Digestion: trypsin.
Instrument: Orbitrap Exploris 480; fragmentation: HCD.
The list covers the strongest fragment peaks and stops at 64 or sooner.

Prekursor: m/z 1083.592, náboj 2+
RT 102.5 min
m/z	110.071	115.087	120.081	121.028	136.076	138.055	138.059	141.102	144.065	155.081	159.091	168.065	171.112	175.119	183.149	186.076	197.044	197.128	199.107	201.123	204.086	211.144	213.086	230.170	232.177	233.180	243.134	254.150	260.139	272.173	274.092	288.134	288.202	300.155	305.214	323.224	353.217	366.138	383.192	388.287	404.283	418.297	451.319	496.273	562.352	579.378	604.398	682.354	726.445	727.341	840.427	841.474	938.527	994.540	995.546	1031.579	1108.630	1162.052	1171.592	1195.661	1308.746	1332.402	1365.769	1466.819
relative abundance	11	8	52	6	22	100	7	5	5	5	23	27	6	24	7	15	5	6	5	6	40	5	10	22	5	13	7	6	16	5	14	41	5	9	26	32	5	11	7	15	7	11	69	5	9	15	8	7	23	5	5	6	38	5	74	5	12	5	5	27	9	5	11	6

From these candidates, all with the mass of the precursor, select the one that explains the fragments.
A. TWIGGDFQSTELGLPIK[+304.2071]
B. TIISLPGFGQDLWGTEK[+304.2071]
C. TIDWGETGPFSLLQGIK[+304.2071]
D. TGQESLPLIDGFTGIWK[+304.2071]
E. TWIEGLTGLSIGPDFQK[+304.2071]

TWIEGLTGLSIGPDFQK[+304.2071], choice E.

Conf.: confident
Fragment assignments: F immonium (120.081) | internal GP (155.081) | W immonium (159.091) | internal GL (171.112) | internal LS (201.123) | internal PD (213.086) | internal IE (243.134) | a2 (260.139) | b2 (288.134) | internal IEG (300.155) | intact tag (305.214) | internal IGPD (383.192) | y1 (451.319) | y2-17 (562.352) | y2 (579.378) | b6-18 (682.354) | y3 (726.445) | b8-18 (840.427) | y4 (841.474) | y5 (938.527) | y6 (995.546) | y7 (1108.630) | y8 (1195.661) | y9 (1308.746) | y10 (1365.769) | y11 (1466.819)